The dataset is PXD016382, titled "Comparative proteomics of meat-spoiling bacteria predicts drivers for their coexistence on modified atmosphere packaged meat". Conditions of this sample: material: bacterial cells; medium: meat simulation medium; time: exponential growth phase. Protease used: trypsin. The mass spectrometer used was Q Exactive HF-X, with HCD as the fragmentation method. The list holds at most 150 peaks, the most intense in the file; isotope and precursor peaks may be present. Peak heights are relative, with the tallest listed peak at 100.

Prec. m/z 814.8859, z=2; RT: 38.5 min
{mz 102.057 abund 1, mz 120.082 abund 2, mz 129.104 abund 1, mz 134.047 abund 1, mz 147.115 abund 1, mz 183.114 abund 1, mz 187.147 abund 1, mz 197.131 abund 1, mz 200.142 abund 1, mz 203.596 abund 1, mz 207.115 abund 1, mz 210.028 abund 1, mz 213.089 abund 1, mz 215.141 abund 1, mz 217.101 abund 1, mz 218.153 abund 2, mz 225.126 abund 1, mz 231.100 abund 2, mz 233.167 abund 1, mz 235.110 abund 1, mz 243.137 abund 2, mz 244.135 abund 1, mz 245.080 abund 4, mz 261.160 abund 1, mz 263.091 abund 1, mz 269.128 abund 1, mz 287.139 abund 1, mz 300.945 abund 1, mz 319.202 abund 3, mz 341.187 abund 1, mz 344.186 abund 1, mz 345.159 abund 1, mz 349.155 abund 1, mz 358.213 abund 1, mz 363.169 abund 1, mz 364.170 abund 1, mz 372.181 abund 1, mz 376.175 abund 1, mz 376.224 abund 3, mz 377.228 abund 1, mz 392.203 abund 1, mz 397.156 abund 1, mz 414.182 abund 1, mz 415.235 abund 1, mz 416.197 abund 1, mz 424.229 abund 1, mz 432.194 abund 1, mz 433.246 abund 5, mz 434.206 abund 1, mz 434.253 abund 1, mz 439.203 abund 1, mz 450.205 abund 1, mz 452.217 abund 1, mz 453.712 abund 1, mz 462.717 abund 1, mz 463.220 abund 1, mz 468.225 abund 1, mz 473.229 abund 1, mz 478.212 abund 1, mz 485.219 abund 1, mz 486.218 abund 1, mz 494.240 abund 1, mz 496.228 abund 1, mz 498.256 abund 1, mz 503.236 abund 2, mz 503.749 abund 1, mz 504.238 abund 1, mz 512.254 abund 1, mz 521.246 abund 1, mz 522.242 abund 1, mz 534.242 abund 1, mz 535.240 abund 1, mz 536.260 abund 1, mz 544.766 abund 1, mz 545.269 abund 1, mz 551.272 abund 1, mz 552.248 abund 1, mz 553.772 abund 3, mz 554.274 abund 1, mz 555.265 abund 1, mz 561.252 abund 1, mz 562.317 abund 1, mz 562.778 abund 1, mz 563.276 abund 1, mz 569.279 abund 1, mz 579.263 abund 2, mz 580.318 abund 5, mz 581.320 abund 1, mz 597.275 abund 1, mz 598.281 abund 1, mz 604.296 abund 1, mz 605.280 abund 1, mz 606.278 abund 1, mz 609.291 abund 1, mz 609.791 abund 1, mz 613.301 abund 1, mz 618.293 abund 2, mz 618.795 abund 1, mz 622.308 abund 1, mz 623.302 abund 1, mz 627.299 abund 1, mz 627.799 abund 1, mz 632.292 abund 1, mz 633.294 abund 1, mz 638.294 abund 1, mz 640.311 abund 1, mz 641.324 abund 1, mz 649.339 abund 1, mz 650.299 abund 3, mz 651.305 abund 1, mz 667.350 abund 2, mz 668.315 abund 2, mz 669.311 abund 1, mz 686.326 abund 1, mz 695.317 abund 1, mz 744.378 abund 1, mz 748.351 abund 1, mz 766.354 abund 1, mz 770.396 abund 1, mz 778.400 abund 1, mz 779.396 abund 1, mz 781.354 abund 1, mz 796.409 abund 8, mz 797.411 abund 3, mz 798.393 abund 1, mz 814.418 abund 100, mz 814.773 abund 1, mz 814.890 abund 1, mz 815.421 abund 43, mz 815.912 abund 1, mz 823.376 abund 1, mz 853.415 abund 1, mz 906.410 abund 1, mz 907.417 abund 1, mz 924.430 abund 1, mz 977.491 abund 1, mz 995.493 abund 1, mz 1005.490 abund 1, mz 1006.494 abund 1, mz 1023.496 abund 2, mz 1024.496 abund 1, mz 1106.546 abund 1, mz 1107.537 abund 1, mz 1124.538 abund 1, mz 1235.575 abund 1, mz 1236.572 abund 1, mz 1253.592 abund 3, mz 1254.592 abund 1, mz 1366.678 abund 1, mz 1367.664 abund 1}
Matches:
- EGGH(+57.02)TVGAGTVTEIED (tentative, 55%)
Precursor neutral mass: 1627.757 Da
What each peak is: 134.047: y(1), 263.091: y(2), 376.175: y(3), 638.294: b(6), 695.317: b(7), 766.354: b(8), 823.376: b(9), 924.430: b(10), 462.717: b(10)^2, 1023.496: b(11), 512.254: b(11)^2, 1124.538: b(12), 562.778: b(12)^2, 1253.592: b(13), 627.299: b(13)^2, 1366.678: b(14), 748.351: b(15)^2, 245.080: y(2)-H2O, 1367.664: y(13)-H2O, 906.410: b(10)-H2O, 453.712: b(10)-H2O^2, 1005.490: b(11)-H2O, 1106.546: b(12)-H2O, 553.772: b(12)-H2O^2, 1235.575: b(13)-H2O, 618.293: b(13)-H2O^2, 102.057: a(1), 287.139: internal GAGT, 344.186: internal TEI, 372.181: internal EIE, 473.229: internal TEIE, 463.220: b(10)^2 M+1, 554.274: b(12)-H2O^2 M+1, 563.276: b(12)^2 M+1, 618.795: b(13)-H2O^2 M+1, 627.799: b(13)^2 M+1, 907.417: b(10)-H2O M+1, 1006.494: b(11)-H2O M+1, 1024.496: b(11) M+1, 1236.572: b(13)-H2O M+1, 1254.592: b(13) M+1